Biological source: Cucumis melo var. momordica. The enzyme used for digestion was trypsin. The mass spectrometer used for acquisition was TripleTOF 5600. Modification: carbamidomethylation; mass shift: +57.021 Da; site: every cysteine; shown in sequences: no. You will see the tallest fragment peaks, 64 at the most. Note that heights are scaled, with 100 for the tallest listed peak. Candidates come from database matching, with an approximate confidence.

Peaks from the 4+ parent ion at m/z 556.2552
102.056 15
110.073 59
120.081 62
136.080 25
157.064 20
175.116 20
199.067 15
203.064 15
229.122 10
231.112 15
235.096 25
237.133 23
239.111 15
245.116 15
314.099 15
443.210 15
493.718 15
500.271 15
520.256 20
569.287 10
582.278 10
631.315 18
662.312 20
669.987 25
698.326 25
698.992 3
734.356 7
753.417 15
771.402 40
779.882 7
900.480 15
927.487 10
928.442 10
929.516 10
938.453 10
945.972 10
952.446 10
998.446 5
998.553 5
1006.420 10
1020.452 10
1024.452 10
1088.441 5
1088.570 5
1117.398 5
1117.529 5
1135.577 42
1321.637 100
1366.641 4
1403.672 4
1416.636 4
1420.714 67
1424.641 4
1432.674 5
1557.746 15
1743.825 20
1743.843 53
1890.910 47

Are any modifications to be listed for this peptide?
Yes, report acetylation on the N-terminus.

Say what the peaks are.
- y1 +R, 175.116
- y7, 927.487
- y9 +HA, 1135.577
- y11 +GE, 1321.637
- y12 +V, 1420.714
- y13 +H, 1557.746
- y15 +GE, 1743.825
- y16 +F, 1890.910
- y16++, 945.972
- y18+++ +SD, 698.326
- b18++, 1024.452
- y12-NH3, 1403.672
- b3-H2O, 314.099
- a1, 102.056
- internal HV, 237.133
- imm(H), 110.073
- imm(F), 120.081

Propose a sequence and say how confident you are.
[Acetyl]-SSDFGEHVGEHAGRTYQFR
Conf.: 99%

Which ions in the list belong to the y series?
y1, y7, y9, y11, y12, y13, y15, y16 and y18.

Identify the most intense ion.
Identity of m/z 1321.637: y11 - the last 11 residues (GEHAGRTYQFR), charge 1+.

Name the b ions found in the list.
b18.